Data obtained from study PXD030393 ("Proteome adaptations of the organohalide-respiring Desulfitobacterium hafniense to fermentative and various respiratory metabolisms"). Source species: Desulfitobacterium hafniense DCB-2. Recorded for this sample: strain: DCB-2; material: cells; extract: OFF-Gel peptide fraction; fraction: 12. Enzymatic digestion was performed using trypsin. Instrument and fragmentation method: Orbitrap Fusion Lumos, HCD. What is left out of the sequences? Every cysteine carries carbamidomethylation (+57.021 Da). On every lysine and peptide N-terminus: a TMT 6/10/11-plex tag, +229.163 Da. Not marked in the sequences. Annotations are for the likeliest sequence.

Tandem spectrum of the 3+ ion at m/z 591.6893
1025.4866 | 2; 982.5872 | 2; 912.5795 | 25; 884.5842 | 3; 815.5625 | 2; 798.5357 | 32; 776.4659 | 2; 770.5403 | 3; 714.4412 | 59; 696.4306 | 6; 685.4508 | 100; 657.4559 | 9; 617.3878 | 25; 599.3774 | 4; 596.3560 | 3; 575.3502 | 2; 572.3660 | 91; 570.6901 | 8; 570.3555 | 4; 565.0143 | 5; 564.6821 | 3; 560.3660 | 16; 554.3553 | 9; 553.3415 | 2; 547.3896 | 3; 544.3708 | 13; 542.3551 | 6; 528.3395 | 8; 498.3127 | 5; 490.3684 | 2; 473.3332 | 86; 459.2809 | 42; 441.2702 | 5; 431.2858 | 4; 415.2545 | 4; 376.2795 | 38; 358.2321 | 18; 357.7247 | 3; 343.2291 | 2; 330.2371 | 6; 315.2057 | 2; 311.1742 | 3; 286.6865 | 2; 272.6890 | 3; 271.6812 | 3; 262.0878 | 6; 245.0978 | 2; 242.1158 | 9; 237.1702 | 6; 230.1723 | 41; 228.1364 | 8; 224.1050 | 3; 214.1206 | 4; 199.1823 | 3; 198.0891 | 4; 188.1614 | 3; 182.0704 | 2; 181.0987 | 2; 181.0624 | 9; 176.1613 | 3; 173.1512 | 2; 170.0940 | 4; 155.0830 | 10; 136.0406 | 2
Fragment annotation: 376.2795 (y1 +K); 473.3332 (y2 +P); 237.1702 (y2++); 560.3660 (y3 +S); 617.3878 (y4 +G); 714.4412 (y5 +P); 357.7247 (y5++); 358.2321 (b1 +Q); 459.2809 (b2 +T); 572.3660 (b3 +L); 685.4508 (b4 +I); 798.5357 (b5 +I); 912.5795 (b6 +N); 542.3551 (y3-H2O); 271.6812 (y3-H2O++); 599.3774 (y4-H2O); 696.4306 (y5-H2O); 441.2702 (b2-H2O); 554.3553 (b3-H2O); 330.2371 (a1); 431.2858 (a2); 544.3708 (a3); 657.4559 (a4); 770.5403 (a5); 884.5842 (a6); 570.3555 (precursor-CH4SO+++); 155.0830 (int. PG); 224.1050 (int. PGS-H2O); 228.1364 (int. IN); 242.1158 (int. PGS); 245.0978 (int. M(ox)P); 262.0878 (int. NM(ox)); 230.1723 (tag ion)
Proposed sequence: QTLIINM(ox)PGSPK, probability 0.99
Mods: oxidation on M7
Chemical formula: C73[13C]8H139N17[15N]2O22S
Monoisotopic mass: 1772.0272 Da
Error: +10.6 ppm
Explained intensity: 87%
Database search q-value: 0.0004
Species: Desulfitobacterium hafniense
Neutral mass: 1772.046 Da
Residues whose order the peaks leave open: none